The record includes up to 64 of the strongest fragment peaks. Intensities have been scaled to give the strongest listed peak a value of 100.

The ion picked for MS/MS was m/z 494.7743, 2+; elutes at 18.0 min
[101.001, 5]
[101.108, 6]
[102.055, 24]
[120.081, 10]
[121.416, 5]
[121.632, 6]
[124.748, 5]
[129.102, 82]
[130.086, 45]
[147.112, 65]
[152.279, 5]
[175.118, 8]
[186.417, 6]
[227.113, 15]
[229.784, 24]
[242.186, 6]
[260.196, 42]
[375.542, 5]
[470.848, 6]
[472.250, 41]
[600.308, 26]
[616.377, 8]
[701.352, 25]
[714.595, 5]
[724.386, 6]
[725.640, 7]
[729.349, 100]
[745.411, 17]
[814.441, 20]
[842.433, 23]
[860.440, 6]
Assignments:
147.112: y(1) +K
260.196: y(2) +L
745.411: y(6)
472.250: b(4)
600.308: b(5) +Q
729.349: b(6) +E
842.433: b(7) +L
129.102: y(1)-H2O
130.086: y(1)-NH3
242.186: y(2)-H2O
227.113: b(2)-NH3
701.352: a(6)
814.441: a(7)
101.108: Imm-K
102.055: Imm-E
Top candidate: SRLDQELK (90%)
Theoretical neutral mass: 987.5349 Da; Precursor error: -0.9 ppm; Matched intensity: 82%; Cleavages seen: 5 of 7; Order taken from the database: S1-R2, L3-D4

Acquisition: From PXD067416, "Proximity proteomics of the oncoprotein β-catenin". The analysed material came from Homo sapiens. Sample details: strain: HEK293T; material: cells, streptavidin pull-down of biotinylated proteins; treatment: biotin; dose: 500 µM biotin; time: 0.5 h biotin labelling; medium: DMEM with 10% fetal bovine serum. For digestion, trypsin was used. The spectra come from LTQ Orbitrap Velos, and fragmentation was by HCD.